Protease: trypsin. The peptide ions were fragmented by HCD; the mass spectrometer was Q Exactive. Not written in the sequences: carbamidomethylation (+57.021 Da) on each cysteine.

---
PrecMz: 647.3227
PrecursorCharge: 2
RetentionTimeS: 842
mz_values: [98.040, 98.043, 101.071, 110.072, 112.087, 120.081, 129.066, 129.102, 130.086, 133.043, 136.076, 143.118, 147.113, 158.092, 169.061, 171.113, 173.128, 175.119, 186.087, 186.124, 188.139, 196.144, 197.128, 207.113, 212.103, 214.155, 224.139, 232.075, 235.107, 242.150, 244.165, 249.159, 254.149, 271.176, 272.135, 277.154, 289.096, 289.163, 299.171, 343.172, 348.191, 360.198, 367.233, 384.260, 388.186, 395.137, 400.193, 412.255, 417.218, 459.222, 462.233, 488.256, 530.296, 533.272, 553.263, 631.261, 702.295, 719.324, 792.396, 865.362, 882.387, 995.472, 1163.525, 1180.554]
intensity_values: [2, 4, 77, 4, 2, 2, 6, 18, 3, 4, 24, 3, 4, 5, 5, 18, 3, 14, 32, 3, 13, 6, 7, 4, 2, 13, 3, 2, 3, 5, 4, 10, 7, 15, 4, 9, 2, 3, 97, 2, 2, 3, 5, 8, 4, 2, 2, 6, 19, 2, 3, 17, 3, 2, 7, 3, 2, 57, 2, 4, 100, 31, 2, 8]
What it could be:
1. IGQIYACAGANR [50%]
2. IGQLYACAGANR [50%]
Peak annotations for the first candidate: {"imm(Q)": 101.071, "imm(R-NH3)": 112.087, "AG internal": 129.066, "imm(C(cam))": 133.043, "imm(Y)": 136.076, "a2": 143.118, "y1-NH3": 158.092, "b2": 171.113, "y1": 175.119, "GQ internal": 186.087, "YA-CO internal": 207.113, "QI-CO internal": 214.155, "AC internal": 232.075, "YA internal": 235.107, "QI internal": 242.150, "IY-CO internal": 249.159, "a3": 271.176, "y2-NH3": 272.135, "IY internal": 277.154, "CAG internal": 289.096, "y2": 289.163, "b3": 299.171, "y3-NH3": 343.172, "IYA internal": 348.191, "y3": 360.198, "a4": 384.260, "YAC internal": 395.137, "y4-NH3": 400.193, "b4": 412.255, "y4": 417.218, "GQIY internal": 462.233, "y5": 488.256, "y6-NH3": 631.261, "y7-NH3": 702.295, "y7": 719.324, "y8-NH3": 865.362, "y8": 882.387, "y9": 995.472, "y11-NH3": 1163.525, "y11": 1180.554}